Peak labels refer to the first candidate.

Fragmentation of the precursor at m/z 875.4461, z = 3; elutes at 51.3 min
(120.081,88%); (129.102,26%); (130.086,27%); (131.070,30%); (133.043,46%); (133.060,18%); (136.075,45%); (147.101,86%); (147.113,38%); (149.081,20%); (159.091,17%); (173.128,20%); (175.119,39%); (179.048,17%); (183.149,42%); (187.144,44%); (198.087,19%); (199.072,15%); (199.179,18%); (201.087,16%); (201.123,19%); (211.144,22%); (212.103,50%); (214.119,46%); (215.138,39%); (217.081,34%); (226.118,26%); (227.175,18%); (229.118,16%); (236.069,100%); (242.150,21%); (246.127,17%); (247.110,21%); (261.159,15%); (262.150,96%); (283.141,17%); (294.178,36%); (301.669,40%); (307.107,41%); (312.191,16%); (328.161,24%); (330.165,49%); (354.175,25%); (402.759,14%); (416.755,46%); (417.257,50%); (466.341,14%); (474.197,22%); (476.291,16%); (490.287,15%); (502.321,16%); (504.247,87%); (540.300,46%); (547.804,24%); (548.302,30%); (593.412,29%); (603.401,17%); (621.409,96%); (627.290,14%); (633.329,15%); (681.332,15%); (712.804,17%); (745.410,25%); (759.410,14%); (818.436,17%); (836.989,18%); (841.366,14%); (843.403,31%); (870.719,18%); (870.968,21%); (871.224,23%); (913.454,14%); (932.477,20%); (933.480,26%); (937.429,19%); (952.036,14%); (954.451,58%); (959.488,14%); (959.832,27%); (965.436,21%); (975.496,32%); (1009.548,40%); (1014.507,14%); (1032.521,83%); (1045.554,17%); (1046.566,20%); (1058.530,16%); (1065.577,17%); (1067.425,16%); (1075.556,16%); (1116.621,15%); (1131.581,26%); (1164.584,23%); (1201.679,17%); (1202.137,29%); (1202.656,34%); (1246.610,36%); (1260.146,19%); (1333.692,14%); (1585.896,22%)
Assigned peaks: 129.102 (y(1)-H2O) | 130.086 (y(1)-NH3) | 133.043 (C(cam) immonium) | 147.113 (y(1)) | 187.144 (y(3)++) | 214.119 (b(3)) | 328.161 (b(4)) | 502.321 (y(4)) | 681.332 (b(7)) | 745.410 (y(6)) | 841.366 (b(8)) | 937.429 (b(9)-NH3) | 954.451 (b(9)) | 975.496 (y(8)) | 1014.507 (y(9)-H2O) | 1032.521 (y(9)) | 1131.581 (y(10)) | 1164.584 (b(11)) | 1246.610 (y(11))
Candidate sequences:
1. GGVNPQQC(+57.02)LPITLDVGTENEELLK - secure, 99%
PTMs: carbamidomethylation on C8; Calculated monoisotopic mass: 2623.3163 Da; Measured neutral mass: 2623.316 Da; Cleavage: one end was not made by the enzyme

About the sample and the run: Species: Mus musculus. The sample: material: prostate tissue small extracellular vesicles; extract: ultracentrifugation with iodixanol density cushion. Digest: trypsin. Acquired on Q Exactive HF with HCD.